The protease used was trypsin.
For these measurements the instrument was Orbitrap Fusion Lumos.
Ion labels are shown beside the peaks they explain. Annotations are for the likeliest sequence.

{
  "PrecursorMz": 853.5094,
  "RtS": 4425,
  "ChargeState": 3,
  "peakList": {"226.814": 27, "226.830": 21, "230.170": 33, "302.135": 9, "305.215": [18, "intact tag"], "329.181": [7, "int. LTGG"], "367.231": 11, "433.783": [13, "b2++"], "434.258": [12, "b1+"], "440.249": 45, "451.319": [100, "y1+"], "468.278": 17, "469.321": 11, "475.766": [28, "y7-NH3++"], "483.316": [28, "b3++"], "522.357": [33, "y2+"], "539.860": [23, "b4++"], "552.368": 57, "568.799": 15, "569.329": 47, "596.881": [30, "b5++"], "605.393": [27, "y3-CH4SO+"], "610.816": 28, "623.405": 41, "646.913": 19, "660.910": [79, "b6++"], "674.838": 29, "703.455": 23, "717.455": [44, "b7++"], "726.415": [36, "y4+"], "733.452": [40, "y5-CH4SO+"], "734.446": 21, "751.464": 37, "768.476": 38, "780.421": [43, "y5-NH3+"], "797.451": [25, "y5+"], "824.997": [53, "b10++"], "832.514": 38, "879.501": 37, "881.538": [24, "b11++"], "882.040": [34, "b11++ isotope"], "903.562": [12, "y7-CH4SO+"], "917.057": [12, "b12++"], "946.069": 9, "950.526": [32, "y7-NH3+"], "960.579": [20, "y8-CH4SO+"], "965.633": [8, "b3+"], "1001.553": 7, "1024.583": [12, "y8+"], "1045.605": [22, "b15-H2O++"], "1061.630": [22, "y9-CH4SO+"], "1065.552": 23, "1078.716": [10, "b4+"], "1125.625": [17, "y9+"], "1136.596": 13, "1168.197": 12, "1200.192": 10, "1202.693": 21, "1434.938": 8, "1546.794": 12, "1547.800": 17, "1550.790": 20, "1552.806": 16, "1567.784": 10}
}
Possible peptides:
1) (+304.21)-EK(+304.21)VINQLTGGLAGM(+15.99)AK(+304.21) (99%)
Mods: a TMTpro tag on the N-terminus, a TMTpro tag on K2, oxidation on M14 and a TMTpro tag on K16
Share of listed intensity explained: 53%
Cleavages seen: 13 of 15
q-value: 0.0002
Neutral mass: 2557.506 Da
Order taken from the database: G13-M14